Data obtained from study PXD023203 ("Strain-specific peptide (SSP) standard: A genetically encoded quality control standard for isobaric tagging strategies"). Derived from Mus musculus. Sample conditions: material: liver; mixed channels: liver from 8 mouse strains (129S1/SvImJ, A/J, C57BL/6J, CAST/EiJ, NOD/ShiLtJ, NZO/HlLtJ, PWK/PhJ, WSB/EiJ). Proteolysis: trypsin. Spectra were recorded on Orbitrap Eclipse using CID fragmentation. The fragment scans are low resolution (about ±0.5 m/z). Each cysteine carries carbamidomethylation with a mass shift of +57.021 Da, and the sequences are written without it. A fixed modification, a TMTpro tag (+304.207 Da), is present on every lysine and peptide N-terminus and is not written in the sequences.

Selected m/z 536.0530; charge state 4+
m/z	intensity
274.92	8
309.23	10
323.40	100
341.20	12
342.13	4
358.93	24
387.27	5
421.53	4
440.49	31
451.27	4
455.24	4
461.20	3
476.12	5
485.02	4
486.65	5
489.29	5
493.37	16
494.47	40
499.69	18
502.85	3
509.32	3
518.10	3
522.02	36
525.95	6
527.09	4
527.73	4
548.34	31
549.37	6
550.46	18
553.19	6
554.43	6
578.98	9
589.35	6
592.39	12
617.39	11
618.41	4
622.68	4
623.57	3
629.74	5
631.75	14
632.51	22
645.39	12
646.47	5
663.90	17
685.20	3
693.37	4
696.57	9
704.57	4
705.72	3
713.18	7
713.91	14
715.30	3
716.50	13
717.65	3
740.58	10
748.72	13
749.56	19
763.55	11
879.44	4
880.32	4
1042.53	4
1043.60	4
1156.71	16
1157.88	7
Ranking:
1) AIQVYYNPDQPPK	secure, 99%
Modifications: only the fixed ones; Theoretical neutral mass: 2140.1814 Da; Share of listed intensity explained: 57%; Bond coverage: 10 of 12; Order not shown by the fragments: A1-I2, P8-D9
Fragment ions:
274.92	8	none
309.23	10	b3^2
323.40	100	y3^2
341.20	12	none
342.13	4	none
358.93	24	b4^2
387.27	5	y4^2
421.53	4	none
440.49	31	b5^2
451.27	4	y1
455.24	4	none
461.20	3	none
476.12	5	none
485.02	4	none
486.65	5	none
489.29	5	b2
493.37	16	y6^2
494.47	40	none
499.69	18	none
502.85	3	none
509.32	3	none
518.10	3	none
522.02	36	b6^2
525.95	6	none
527.09	4	none
527.73	4	none
548.34	31	y2
549.37	6	y2 13C
550.46	18	y7^2
553.19	6	none
554.43	6	none
578.98	9	b7^2
589.35	6	a3
592.39	12	none
617.39	11	b3
618.41	4	none
622.68	4	none
623.57	3	none
629.74	5	none
631.75	14	y8^2
632.51	22	none
645.39	12	y3
646.47	5	y3 13C
663.90	17	none
685.20	3	none
693.37	4	none
696.57	9	none
704.57	4	none
705.72	3	none
713.18	7	none
713.91	14	none
715.30	3	none
716.50	13	b4
717.65	3	b4 13C
740.58	10	none
748.72	13	b10^2
749.56	19	none
763.55	11	none
879.44	4	b5
880.32	4	none
1042.53	4	b6
1043.60	4	none
1156.71	16	b7
1157.88	7	b7 13C